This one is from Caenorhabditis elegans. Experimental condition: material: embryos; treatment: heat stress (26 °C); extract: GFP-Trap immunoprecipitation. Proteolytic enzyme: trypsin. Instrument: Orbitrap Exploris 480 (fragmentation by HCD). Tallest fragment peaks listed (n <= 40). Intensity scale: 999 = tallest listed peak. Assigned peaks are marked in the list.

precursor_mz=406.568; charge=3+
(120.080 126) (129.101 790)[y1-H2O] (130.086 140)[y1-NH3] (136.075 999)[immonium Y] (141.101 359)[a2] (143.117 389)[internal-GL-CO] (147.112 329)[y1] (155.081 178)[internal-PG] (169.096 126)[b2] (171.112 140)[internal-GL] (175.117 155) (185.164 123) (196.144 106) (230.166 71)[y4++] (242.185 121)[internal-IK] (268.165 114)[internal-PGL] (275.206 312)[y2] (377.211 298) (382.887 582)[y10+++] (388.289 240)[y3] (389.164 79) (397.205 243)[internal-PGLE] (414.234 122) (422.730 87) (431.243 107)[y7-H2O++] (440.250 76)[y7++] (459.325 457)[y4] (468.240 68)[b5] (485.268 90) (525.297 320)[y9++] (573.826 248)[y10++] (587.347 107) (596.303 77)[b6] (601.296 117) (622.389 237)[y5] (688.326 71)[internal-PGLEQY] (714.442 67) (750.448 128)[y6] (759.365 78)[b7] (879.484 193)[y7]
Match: APGLEQYAIKK
Confidence: 99%
Alternatives: none found
Monoisotopic mass: 1216.6816 Da; Share of listed intensity explained: 83%; Source protein: T-complex protein 1 subunit theta (cct-8, Q9N358); Neutral mass: 1216.682 Da